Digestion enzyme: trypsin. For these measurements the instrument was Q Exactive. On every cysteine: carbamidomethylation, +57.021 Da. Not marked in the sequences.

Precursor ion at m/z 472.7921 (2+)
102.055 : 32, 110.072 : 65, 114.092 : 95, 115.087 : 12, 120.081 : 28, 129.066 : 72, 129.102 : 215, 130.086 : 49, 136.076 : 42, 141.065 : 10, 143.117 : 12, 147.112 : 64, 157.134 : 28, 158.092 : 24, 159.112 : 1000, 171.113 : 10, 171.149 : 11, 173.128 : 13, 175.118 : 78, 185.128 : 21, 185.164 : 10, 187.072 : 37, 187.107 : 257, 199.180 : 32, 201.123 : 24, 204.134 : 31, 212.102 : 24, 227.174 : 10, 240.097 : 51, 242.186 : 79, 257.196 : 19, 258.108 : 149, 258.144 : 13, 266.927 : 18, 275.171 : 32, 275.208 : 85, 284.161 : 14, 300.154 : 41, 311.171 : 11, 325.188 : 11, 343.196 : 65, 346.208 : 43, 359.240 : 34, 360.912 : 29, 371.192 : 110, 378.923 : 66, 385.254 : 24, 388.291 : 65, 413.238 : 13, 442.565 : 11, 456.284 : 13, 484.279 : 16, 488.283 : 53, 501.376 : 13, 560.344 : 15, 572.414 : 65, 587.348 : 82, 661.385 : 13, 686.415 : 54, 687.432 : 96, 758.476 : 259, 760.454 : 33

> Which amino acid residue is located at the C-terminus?
Lysine (K).

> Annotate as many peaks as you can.
129.102 is y1-H2O, 130.086 is y1-NH3, 143.117 is int. VA-CO, 147.112 is y1, 157.134 is int. AI-CO, 159.112 is a2, 171.113 is int. VA, 185.128 is int. AI, 187.072 is int. AD, 187.107 is b2, 199.180 is int. IL-CO, 227.174 is int. IL, 242.186 is int. LK, 257.196 is y2-H2O, 258.144 is b3, 275.208 is y2, 300.154 is int. DAI, 371.192 is int. ADAI, 388.291 is y3, 413.238 is int. DAIL, 501.376 is y4, 572.414 is y5, 758.476 is y7

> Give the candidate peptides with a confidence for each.
- SVADAILKK (confidence 99%)
Further peaks fit a co-eluting peptide: EQVVELAR (2+, m/z 472.26): 175.118 is y1, 258.108 is b2, 359.240 is y3, 488.283 is y4, 587.348 is y5, 686.415 is y6